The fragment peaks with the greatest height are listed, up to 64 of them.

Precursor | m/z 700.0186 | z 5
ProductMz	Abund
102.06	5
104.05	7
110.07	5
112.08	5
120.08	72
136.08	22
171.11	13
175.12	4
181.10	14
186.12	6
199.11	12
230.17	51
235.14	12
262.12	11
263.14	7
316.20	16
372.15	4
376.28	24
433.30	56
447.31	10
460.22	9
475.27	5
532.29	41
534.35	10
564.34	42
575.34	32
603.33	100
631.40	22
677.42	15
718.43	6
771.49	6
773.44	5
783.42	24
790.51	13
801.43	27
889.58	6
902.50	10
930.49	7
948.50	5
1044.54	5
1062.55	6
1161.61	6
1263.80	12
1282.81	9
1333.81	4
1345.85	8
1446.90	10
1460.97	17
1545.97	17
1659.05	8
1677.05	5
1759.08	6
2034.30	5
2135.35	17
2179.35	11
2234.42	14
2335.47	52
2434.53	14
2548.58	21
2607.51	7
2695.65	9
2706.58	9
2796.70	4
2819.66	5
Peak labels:
376.28,y1 +K[+229.1629]
433.30,y2 +G
564.34,y3 +M
677.42,y4 +L
790.51,y5 +L
889.58,y6 +V
1460.97,y9 +K[+229.1629]TL
1677.05,y11 +TD
2034.30,y12 +K[+229.1629]
2135.35,y13 +T
2234.42,y14 +V
2335.47,y15 +T
2434.53,y16 +V
2548.58,y17 +N
2695.65,y18 +F
2796.70,y19 +T
475.27,b3 +[+229.1629]-STG
532.29,b4 +G
603.33,b5 +A
801.43,b7 +PT
948.50,b8 +F
1062.55,b9 +N
1161.61,b10 +V
2607.51,b19
2706.58,b20 +V
2819.66,b21 +L
783.42,b7-H2O
930.49,b8-H2O
1044.54,b9-H2O
575.34,a5
773.44,a7
171.11,int. PT-CO
181.10,int. PT-H2O
199.11,int. PT
262.12,int. FN
460.22,int. PTFN
104.05,imm M
120.08,imm F
230.17,whole tag
Interpretation: [+229.1629]-STGGAPTFNVTVTK[+229.1629]TDK[+229.1629]TLVLLMGK[+229.1629] (very high)
Molecular formula: C146[13C]16H275N33[15N]4O44S; Mass error: +0.2 ppm; Backbone bonds with an ion: 19 of 24; Protein: Profilin-1 (PFN1, P07737); Observed mass: 3495.057 Da; Order not fixed by the main ion series: S1-G3, T15-D16, K17-L19

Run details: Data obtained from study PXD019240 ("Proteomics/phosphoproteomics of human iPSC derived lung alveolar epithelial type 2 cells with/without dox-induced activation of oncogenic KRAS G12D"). This one is from Homo sapiens. Recorded for this sample: strain: iPSC line with NKX2-1 GFP and SFTPC tdTomato reporters; material: iPSC-derived alveolar epithelial type 2 cells; genotype: doxycycline-inducible KRAS G12D in AAVS1; extract: whole proteome; tmt mix: doxycycline vs vehicle. Digestion enzyme: trypsin. These spectra were measured on Q Exactive HF-X. Note that fragments of known charge are reported as if singly charged.